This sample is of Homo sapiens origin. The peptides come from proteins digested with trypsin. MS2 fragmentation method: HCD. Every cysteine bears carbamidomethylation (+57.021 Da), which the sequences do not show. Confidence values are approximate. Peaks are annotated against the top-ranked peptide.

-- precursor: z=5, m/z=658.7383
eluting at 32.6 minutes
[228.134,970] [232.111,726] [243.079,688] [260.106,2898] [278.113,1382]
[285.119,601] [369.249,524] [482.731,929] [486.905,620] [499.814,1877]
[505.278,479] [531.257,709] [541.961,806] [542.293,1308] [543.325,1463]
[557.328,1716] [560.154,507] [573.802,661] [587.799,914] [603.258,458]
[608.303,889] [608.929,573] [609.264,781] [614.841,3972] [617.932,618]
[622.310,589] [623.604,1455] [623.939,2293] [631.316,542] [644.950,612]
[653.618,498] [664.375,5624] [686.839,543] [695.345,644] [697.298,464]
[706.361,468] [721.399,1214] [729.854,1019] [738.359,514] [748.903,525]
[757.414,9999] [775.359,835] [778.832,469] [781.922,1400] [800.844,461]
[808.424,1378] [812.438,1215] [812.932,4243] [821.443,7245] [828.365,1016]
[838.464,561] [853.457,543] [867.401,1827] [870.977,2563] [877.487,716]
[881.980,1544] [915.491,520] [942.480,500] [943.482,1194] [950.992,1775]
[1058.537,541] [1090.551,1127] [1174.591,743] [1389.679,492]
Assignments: 499.814 (y8²⁺); 557.328 (y9²⁺); 614.841 (y10²⁺); 664.375 (y11²⁺); 757.414 (y12²⁺); 505.278 (y12³⁺); 821.443 (y13²⁺); 870.977 (y14²⁺); 950.992 (y15²⁺); 1058.537 (y17²⁺); 808.424 (y20³⁺); 260.106 (b2); 738.359 (b6); 867.401 (b7); 482.731 (b8²⁺); 531.257 (b9²⁺); 1174.591 (b10); 587.799 (b10²⁺); 631.316 (b11²⁺); 1389.679 (b12); 695.345 (b12²⁺); 775.359 (b13²⁺); 748.903 (y12-NH3²⁺); 812.438 (y13-H2O²⁺); 812.932 (y13-NH3²⁺); 942.480 (y15-NH3²⁺); 243.079 (b2-NH3); 622.310 (b11-H2O²⁺); 232.111 (a2); 228.134 (internal VQ)
Candidate sequences:
1. MQLDLHEPPLSQCVQWVDDAKLNQLRR (high)
Mods: only the fixed ones
Formula: C142H229N43O43S2
Matched intensity: 66%